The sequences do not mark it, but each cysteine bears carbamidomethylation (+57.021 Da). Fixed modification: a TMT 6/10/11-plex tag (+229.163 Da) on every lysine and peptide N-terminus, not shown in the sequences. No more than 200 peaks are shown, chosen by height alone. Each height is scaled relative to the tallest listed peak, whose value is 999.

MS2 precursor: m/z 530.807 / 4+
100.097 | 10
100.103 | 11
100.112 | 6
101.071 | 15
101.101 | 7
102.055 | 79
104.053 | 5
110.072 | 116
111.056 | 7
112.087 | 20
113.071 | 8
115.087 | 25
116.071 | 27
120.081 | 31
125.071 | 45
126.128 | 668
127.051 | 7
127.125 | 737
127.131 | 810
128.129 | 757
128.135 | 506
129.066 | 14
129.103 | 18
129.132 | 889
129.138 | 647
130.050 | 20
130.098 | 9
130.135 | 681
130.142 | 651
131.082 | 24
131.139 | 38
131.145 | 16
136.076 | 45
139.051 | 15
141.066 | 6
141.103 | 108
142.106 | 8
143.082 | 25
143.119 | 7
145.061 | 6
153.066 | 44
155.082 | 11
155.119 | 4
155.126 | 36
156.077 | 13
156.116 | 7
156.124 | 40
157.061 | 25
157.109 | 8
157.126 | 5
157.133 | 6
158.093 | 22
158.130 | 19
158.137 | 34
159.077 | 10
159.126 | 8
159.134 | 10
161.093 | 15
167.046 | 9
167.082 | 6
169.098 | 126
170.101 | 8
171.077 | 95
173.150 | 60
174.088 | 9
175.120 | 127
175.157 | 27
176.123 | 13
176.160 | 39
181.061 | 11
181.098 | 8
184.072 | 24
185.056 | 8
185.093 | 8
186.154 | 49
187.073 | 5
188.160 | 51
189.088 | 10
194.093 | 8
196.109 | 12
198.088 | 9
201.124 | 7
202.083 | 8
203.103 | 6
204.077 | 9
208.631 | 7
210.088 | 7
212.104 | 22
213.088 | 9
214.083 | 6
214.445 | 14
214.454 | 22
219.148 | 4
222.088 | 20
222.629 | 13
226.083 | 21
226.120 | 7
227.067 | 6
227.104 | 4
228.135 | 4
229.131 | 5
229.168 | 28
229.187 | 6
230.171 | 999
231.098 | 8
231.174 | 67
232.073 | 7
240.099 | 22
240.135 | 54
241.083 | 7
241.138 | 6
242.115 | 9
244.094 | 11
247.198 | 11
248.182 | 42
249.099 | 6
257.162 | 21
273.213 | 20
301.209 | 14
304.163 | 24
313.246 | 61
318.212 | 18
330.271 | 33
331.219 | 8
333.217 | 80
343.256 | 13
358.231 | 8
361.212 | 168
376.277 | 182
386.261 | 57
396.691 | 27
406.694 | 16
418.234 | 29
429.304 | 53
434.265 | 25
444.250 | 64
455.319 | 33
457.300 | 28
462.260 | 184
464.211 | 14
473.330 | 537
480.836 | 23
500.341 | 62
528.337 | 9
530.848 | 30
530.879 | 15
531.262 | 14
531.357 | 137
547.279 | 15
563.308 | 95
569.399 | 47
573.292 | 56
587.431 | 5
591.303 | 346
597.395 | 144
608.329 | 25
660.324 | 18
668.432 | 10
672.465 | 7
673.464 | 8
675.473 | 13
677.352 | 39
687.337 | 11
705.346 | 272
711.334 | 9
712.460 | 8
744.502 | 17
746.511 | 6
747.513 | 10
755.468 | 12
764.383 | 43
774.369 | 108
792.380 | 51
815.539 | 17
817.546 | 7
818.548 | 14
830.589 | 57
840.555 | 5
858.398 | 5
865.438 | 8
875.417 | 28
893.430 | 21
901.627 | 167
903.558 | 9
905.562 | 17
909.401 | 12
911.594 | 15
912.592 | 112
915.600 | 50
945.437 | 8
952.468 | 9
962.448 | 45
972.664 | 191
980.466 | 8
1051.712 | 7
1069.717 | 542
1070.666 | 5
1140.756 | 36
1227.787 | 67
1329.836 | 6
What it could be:
  MTENSTSAPAAKPK - 0.99
PTMs: only the fixed ones | Molecular formula: C83[13C]12H161N20[15N]3O28S | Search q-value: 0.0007 | Residues whose order the peaks leave open: none
Peaks accounted for: 376.277 y1, 473.330 y2, 830.589 y3, 901.627 y4, 972.664 y5, 1069.717 y6, 1140.756 y7, 1227.787 y8, 361.212 b1, 462.260 b2, 591.303 b3, 705.346 b4, 792.380 b5, 893.430 b6, 980.466 b7, 455.319 y2-H2O, 444.250 b2-H2O, 573.292 b3-H2O, 687.337 b4-H2O, 774.369 b5-H2O, 875.417 b6-H2O, 962.448 b7-H2O, 333.217 a1, 434.265 a2, 563.308 a3, 677.352 a4, 764.383 a5, 952.468 a7, 115.087 AA-CO internal, 131.082 SA-CO internal, 141.066 SA-H2O internal, 141.103 AP-CO internal, 143.082 AA internal, 159.077 SA internal, 161.093 ST-CO internal, 169.098 AP internal, 171.077 ST-H2O internal, 174.088 NS-CO internal, 184.072 NS-H2O internal, 189.088 ST internal, 202.083 NS internal, 203.103 TE-CO internal, 213.088 TE-H2O internal, 226.083 EN-H2O internal, 231.098 TE internal, 240.135 APA internal, 244.094 EN internal, 429.304 AK internal, 500.341 AAK internal, 597.395 PAAK internal, 102.055 imm(E), 104.053 imm(M), 230.171 whole tag, 126.128 reporter ion, 127.125 reporter ion, 127.131 reporter ion, 128.129 reporter ion, 128.135 reporter ion, 129.132 reporter ion, 129.138 reporter ion, 130.135 reporter ion, 130.142 reporter ion, 131.139 reporter ion, 131.145 reporter ion, 142.106 AP-CO internal isotope, 170.101 AP internal isotope, 231.174 whole tag isotope, 241.138 APA internal isotope

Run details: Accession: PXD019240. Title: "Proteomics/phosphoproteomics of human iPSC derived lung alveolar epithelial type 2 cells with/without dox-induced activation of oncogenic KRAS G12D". This one is from Homo sapiens. Experimental condition: strain: iPSC line with NKX2-1 GFP and SFTPC tdTomato reporters; material: iPSC-derived alveolar epithelial type 2 cells; genotype: doxycycline-inducible KRAS G12D in AAVS1; extract: whole proteome; tmt mix: doxycycline vs vehicle. Peptides were generated by digestion with trypsin. The spectra were recorded on Q Exactive HF-X. Note that fragments of known charge are reported as if singly charged.